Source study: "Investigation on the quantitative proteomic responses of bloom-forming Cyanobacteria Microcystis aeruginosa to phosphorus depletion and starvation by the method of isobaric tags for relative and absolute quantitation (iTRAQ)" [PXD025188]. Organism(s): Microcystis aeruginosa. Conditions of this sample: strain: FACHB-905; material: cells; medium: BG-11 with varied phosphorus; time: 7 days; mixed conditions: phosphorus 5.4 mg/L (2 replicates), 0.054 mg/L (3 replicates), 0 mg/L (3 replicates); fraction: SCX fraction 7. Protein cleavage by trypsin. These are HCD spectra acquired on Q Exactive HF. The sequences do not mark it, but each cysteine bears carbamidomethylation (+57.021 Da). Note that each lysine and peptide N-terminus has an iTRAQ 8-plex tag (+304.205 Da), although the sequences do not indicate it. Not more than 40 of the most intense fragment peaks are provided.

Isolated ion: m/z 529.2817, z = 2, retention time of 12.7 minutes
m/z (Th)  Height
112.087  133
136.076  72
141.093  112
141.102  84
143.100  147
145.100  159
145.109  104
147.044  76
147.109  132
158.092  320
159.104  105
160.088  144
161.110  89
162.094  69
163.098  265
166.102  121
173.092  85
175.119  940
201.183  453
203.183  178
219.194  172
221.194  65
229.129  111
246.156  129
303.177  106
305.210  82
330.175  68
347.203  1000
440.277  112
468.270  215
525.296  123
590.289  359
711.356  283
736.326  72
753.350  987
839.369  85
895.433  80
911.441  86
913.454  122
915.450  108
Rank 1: YGADTAR [98%]
Chemical formula: C38[13C]7H72N13[15N]O15 | Calculated monoisotopic mass: 1056.5507 Da | Precursor error: -1.7 ppm | Taxon: Microcystis aeruginosa | Neutral mass: 1056.549 Da | Order taken from the database: A3-D4
Assigned peaks: y3 at 347.20; y1 at 175.12; y6 at 590.29; y1-NH3 at 158.09; b4 at 711.36; b1 at 468.27; R-NH3 immonium at 112.09; y2 at 246.16; b2 at 525.30; a1 at 440.28; y2-NH3 at 229.13; internal TA at 173.09; tag ion at 305.21; Y immonium at 136.08; y3-NH3 at 330.18